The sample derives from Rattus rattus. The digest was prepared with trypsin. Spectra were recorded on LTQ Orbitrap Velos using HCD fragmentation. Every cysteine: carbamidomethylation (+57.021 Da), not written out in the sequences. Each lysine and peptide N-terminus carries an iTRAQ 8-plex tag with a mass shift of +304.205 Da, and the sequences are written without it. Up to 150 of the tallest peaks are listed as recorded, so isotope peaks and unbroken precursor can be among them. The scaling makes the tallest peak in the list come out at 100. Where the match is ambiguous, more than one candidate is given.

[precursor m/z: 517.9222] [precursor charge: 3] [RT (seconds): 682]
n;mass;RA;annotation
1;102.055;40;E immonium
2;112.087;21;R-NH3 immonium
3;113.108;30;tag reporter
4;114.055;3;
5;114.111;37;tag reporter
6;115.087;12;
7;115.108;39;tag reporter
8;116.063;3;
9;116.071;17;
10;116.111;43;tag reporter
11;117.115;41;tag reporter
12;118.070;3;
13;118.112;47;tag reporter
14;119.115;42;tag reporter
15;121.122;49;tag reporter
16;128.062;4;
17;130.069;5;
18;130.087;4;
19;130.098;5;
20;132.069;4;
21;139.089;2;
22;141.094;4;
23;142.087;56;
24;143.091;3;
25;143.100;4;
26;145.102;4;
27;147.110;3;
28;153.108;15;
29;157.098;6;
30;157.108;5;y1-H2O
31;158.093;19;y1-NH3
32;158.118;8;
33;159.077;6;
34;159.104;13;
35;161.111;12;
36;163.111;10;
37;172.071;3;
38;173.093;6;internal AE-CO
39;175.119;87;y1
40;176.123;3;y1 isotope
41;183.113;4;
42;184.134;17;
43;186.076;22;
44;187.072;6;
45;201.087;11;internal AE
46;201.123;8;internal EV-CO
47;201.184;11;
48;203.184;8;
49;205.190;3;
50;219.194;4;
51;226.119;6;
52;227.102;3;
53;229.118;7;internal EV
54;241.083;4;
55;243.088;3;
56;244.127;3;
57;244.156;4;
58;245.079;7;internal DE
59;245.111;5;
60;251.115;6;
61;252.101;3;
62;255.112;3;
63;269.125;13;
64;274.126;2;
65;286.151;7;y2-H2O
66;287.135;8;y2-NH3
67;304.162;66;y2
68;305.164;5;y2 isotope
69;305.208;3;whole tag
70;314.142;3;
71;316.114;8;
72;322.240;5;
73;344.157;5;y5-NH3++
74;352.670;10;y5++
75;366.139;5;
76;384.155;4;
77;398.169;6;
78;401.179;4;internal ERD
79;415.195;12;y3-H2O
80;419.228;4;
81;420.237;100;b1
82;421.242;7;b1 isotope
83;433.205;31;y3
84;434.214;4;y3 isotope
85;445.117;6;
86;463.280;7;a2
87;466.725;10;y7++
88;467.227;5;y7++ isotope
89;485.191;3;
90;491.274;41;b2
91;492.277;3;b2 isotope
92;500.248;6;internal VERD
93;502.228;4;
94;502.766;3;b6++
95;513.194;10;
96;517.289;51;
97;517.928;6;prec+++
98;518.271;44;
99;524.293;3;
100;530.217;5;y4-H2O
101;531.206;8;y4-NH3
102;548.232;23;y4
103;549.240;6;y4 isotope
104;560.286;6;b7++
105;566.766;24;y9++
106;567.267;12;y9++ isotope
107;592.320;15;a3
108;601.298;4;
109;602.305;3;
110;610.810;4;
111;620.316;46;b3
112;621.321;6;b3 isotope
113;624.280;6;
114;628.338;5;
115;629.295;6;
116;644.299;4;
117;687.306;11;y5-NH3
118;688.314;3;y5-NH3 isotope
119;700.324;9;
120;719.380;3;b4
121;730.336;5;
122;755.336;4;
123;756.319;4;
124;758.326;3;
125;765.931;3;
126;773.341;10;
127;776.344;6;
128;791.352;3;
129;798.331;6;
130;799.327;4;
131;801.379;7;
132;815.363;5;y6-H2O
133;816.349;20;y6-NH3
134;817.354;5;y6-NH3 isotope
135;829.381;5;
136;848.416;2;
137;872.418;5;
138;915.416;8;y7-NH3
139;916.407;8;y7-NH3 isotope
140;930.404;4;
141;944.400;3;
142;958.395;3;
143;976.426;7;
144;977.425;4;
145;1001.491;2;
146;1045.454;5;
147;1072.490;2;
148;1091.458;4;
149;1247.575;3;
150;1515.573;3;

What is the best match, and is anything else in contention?
DAEVERDEER (near certain)